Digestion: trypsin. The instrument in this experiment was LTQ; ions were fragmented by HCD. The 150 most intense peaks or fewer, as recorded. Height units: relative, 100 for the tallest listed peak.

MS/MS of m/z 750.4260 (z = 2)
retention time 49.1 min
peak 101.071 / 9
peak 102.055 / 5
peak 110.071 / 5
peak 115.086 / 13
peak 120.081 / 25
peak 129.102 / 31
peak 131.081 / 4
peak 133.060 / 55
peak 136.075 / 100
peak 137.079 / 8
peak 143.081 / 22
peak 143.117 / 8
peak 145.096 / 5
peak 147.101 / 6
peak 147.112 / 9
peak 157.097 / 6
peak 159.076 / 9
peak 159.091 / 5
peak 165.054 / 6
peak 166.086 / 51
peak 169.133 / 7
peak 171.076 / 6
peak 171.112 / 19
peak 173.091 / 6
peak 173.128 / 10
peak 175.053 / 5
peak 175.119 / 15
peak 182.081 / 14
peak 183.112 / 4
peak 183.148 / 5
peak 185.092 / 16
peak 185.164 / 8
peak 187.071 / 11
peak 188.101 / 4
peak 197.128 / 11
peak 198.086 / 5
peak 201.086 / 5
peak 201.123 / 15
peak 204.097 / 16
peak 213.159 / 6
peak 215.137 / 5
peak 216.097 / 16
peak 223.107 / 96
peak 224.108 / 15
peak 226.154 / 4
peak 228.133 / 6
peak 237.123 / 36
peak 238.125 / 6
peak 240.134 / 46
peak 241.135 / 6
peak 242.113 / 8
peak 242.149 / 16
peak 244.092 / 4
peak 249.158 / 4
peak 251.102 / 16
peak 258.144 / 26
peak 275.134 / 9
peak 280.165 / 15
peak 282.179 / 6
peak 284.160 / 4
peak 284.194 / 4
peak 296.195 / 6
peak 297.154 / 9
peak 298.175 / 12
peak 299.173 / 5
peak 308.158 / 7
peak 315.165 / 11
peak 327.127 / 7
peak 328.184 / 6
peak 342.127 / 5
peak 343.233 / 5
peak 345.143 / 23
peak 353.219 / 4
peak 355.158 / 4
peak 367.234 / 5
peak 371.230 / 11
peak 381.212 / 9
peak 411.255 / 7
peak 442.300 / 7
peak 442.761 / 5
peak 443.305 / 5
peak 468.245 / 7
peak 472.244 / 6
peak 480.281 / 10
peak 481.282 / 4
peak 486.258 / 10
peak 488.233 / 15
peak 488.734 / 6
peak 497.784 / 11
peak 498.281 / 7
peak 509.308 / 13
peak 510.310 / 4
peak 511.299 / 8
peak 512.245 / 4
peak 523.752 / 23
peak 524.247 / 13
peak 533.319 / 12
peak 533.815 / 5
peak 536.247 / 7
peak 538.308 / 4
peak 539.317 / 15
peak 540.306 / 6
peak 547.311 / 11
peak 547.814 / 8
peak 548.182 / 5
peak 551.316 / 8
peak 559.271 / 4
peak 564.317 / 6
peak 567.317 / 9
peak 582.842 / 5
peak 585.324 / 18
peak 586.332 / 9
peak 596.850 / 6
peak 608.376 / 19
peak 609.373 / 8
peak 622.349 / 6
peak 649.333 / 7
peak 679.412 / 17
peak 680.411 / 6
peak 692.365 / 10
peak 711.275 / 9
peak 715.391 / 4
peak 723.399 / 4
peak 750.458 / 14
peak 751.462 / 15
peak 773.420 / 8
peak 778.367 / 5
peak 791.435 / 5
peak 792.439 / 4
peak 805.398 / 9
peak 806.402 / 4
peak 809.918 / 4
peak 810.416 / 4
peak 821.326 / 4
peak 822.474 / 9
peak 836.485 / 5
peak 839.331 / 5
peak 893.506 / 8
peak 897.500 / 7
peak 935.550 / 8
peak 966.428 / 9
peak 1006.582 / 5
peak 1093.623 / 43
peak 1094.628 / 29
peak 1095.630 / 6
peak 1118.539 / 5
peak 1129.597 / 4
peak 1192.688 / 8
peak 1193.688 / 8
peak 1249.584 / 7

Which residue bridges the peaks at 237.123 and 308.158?
Delta = 71.035; match: alanine (A) (residue mass 71.037).

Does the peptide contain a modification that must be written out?
Negative.

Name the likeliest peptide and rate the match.
GTVLDVKPSPVVAAF (secure)

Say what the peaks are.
{"120.081": "imm(F)", "131.081": "a2", "159.076": "b2", "166.086": "y1", "237.123": "y2", "238.125": "y2 M+1", "240.134": "b3-H2O", "241.135": "b3-H2O M+1", "242.149": "int VAA", "258.144": "b3", "284.160": "int SPV", "296.195": "int PVV", "308.158": "y3", "328.184": "int VLD", "343.233": "a4", "353.219": "b4-H2O", "367.234": "int PVVA", "371.230": "b4", "381.212": "int PSPV", "468.245": "b5-H2O", "480.281": "int PSPVV", "481.282": "int PSPVV M+1", "486.258": "b5", "497.784": "b10^2+", "498.281": "b10^2+ M+1", "538.308": "b11-H2O^2+", "547.311": "b11^2+", "547.814": "b11^2+ M+1", "551.316": "int PSPVVA", "567.317": "b6-H2O", "585.324": "b6", "586.332": "b6 M+1", "596.850": "b12^2+", "897.500": "b9", "1093.623": "b11", "1094.628": "b11 M+1", "1095.630": "b11 M+2", "1192.688": "b12", "1193.688": "b12 M+1"}

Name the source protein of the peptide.
Subtilisin-like protease SBT1.8 (SBT1.8, Q9ZUF6), residues 469 to 483; number of other genes with the same peptide: 3.

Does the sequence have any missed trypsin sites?
None present.